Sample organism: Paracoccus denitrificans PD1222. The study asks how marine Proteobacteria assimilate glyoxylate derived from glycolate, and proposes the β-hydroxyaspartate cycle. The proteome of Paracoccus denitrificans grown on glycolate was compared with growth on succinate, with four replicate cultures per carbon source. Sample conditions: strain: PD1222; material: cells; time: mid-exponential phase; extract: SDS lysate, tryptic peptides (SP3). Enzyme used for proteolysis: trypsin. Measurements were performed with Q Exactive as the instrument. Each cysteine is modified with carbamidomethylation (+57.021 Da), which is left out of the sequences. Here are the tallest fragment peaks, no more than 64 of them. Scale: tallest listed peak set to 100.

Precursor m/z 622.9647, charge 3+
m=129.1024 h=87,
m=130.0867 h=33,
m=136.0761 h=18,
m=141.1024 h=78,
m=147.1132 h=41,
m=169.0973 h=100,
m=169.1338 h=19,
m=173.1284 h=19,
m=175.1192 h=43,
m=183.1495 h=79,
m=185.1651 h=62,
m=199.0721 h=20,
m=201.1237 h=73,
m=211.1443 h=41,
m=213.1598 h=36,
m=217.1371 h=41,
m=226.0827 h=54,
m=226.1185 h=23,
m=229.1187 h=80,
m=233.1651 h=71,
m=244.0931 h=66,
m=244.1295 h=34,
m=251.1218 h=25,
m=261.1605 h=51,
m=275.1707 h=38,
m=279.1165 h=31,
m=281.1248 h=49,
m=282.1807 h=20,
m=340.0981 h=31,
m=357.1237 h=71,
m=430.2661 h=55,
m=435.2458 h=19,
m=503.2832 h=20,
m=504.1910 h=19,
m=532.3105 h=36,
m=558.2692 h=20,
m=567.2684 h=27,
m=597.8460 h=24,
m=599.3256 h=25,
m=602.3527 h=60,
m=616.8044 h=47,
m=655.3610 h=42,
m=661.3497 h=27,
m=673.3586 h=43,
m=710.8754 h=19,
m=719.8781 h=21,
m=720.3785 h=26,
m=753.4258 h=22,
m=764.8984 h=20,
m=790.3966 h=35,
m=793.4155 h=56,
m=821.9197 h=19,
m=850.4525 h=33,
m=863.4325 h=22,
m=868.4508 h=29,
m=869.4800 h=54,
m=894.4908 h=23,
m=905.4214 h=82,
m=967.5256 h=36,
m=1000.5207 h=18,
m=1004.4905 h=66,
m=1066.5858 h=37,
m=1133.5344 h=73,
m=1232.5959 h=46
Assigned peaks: 147.1132 [y1 +K] | 532.3105 [y5] | 661.3497 [y6 +E] | 790.3966 [y7 +E] | 905.4214 [y8 +D] | 1004.4905 [y9 +V] | 1133.5344 [y10 +E] | 567.2684 [y10++] | 1232.5959 [y11 +V] | 616.8044 [y11++] | 244.0931 [b2 +EN] | 129.1024 [y1-H2O] | 130.0867 [y1-NH3] | 558.2692 [y10-H2O++] | 226.0827 [b2-H2O] | 357.1237 [b3-H2O] | 504.1910 [b4-H2O]
Assignment: ENMFIVEVDEEGAKEK, 0.99
Modified residues: none | Chemical formula: C80H127N19O30S | Mass error: +0.3 ppm | Intensity explained: 31% | Organism: Paracoccus denitrificans | Precursor neutral mass: 1865.872 Da